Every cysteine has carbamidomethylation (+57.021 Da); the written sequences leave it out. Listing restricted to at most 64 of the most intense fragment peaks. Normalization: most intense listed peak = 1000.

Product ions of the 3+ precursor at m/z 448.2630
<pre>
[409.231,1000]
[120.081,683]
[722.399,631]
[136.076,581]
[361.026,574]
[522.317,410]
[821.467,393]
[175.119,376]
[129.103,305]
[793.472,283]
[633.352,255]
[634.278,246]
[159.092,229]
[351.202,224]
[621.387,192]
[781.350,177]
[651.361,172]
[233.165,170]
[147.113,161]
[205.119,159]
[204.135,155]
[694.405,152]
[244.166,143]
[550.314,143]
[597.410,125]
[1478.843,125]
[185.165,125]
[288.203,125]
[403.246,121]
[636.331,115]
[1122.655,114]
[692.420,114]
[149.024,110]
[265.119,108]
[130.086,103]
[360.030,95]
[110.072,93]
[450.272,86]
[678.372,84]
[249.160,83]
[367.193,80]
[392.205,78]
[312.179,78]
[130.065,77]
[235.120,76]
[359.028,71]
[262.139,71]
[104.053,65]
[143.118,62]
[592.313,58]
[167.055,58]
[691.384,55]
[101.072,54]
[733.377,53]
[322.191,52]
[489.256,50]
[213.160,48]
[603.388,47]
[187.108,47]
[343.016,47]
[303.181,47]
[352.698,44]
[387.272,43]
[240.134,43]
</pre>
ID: RFVFTAVLPHR (prob. 99%)
PTMs: none | Elemental formula: C64H99N19O13 | Monoisotopic mass: 1341.7670 Da | Precursor mass error: +0.1 ppm | Matched intensity: 51% | Backbone bonds with an ion: 8 of 10 | Protein: Amidinotransferase (Tb04.2L9.440, Q581V1) | Location: 200-210 | Order taken from the database: R1-V3
Annotated peaks:
mz,ion
175.12,y1
312.18,y2
409.23,y3
205.12,y3 2+
522.32,y4
621.39,y5
692.42,y6
793.47,y7
403.25,b3
550.31,b4
651.36,b5
722.40,b6
821.47,b7
392.21,y3-NH3
633.35,b5-H2O
352.70,b6-H2O 2+
694.41,a6
185.17,int(VL-CO)
213.16,int(VL)
235.12,int(PH)
110.07,H immonium
120.08,F immonium

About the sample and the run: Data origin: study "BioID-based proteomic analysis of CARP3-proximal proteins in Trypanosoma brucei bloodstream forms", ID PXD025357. The sample is from Trypanosoma brucei. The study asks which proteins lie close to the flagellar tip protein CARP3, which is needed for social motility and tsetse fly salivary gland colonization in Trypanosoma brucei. Conditions of this sample: material: cells; time: bloodstream form. Protease: trypsin. Acquisition was done on Q Exactive. Note that fragments of known charge are reported as if singly charged.